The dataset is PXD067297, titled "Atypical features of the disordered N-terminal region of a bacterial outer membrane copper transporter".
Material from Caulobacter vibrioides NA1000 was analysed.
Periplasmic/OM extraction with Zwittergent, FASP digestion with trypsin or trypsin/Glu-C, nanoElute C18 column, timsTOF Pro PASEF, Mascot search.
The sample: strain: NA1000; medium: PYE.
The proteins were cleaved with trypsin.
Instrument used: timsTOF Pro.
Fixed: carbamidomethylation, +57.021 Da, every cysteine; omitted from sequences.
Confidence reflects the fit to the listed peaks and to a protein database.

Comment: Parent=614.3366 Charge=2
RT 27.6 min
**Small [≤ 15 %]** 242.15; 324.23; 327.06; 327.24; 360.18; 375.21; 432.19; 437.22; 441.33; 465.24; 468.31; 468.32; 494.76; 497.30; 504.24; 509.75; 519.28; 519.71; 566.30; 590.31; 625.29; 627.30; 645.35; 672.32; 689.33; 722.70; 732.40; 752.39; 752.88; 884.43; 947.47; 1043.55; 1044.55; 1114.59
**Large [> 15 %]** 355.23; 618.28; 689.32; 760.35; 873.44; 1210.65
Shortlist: {"IAGLIAANEAER": "99%"}
PTMs: none | Chemical formula: C52H90N16O18 | Intensity explained: 66% | Cleavages seen: 8 of 11 | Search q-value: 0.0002 | From protein: Transcriptional regulatory protein FlbD (flbD, P17899) | Residues: 57-68 | Protein's organism: Caulobacter vibrioides | Termini: one end was not made by the enzyme
Fragment assignments:
b3: 242.15
a4: 327.24
b4: 355.23
y8^2: 437.22
b5: 468.32
y4: 504.24
y5: 618.28
y6: 689.32
y7: 760.35
y8: 873.44
y10: 1043.55
y10 iso1: 1044.55
y11: 1114.59